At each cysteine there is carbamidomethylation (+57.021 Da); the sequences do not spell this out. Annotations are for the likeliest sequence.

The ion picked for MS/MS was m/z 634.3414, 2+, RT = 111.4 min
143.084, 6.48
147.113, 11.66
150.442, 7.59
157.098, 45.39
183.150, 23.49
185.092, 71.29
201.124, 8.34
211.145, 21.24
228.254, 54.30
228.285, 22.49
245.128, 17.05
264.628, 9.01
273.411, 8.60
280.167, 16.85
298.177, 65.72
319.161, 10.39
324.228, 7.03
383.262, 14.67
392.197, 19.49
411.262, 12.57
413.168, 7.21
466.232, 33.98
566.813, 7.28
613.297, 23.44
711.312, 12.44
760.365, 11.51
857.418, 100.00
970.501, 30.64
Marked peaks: 147.113 -> y1 +K, 319.161 -> y3 +GD, 466.232 -> y4 +F, 613.297 -> y5 +F, 760.365 -> y6 +F, 857.418 -> y7 +P, 970.501 -> y8 +L, 185.092 -> b2 +SP, 298.177 -> b3 +I, 411.262 -> b4 +L, 280.167 -> b3-H2O, 157.098 -> a2, 383.262 -> a4, 183.150 -> internal PI-CO, 211.145 -> internal PI, 245.128 -> internal PF, 324.228 -> internal PIL, 392.197 -> internal PFF, 711.312 -> internal PFFFGD
Top hit: SPILPFFFGDK
Confidence: 99%
Next best: nothing close
Modified residues: none
Molecular formula: C64H90N12O15
Monoisotopic mass: 1266.6649 Da
Explained intensity: 81%
Bond coverage: 8 of 10
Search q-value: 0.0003

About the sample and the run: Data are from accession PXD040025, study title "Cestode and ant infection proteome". Sample origin: Temnothorax nylanderi. The study asks how the cestode Anomotaenia brevis changes its ant intermediate host Temnothorax nylanderi, which lives longer and changes behaviour and colour when infected. Haemolymph proteomes of infected ants and uninfected ants were compared to find parasite-secreted proteins and shifts in host proteins. Protein digestion was performed with trypsin. The fragmentation method was HCD, and the measurements were made on Q Exactive HF.